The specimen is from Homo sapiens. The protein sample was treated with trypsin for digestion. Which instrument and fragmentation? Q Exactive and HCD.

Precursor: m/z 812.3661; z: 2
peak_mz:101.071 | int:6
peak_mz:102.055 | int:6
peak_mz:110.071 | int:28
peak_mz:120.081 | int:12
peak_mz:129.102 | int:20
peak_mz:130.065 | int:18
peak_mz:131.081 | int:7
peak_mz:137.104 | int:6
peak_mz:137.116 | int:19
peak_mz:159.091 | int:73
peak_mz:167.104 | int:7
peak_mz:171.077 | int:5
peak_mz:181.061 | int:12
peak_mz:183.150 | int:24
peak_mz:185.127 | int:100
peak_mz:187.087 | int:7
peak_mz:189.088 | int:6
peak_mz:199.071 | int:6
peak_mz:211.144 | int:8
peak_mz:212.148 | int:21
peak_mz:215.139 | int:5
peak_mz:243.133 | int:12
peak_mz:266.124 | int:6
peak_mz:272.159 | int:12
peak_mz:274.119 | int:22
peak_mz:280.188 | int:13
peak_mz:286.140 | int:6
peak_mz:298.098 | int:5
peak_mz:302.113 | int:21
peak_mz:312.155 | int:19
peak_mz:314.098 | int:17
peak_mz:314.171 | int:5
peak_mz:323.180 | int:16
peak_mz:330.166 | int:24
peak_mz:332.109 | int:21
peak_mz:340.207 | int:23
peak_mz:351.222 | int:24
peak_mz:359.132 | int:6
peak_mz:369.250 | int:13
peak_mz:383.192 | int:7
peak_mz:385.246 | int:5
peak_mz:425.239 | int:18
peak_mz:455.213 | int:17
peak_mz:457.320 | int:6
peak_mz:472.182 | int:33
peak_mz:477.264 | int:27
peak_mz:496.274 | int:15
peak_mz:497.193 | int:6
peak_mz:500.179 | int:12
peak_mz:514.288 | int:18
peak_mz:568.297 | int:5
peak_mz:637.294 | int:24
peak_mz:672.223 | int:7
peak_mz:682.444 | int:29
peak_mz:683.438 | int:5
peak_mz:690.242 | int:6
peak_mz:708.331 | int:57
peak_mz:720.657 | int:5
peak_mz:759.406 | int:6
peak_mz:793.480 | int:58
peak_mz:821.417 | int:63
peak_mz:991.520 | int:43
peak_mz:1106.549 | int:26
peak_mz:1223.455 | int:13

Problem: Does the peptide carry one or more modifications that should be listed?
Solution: Yes, this peptide has carbamidomethylation on C10 and a heavy SILAC label on K14.

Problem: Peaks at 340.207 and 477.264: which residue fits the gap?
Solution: Delta = 137.057; match: histidine (H) (residue mass 137.059).

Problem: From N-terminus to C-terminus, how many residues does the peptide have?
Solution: A total of 14 residues.

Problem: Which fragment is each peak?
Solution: 212.15 is y2 | 340.21 is y3 | 477.26 is y4 | 637.29 is y5 | 708.33 is y6 | 821.42 is y7 | 991.52 is y9 | 1106.55 is y10 | 332.11 is b3 | 690.24 is b6 | 137.12 is y1-H2O | 323.18 is y3-NH3 | 199.07 is b2-H2O | 314.10 is b3-H2O | 500.18 is b4-H2O | 672.22 is b6-H2O | 102.06 is a1 | 189.09 is a2 | 185.13 is int. IA | 266.12 is int. HQ | 274.12 is int. DW-CO | 286.14 is int. DGI | 298.10 is int. C[+57.0215]H | 302.11 is int. DW | 359.13 is int. WDG | 497.19 is int. AC[+57.0215]HQ | 101.07 is imm Q | 110.07 is imm H | 159.09 is imm W

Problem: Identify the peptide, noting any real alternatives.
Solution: ESDWDGIIAC[+57.0215]HQGK[+8.0142], probability 99%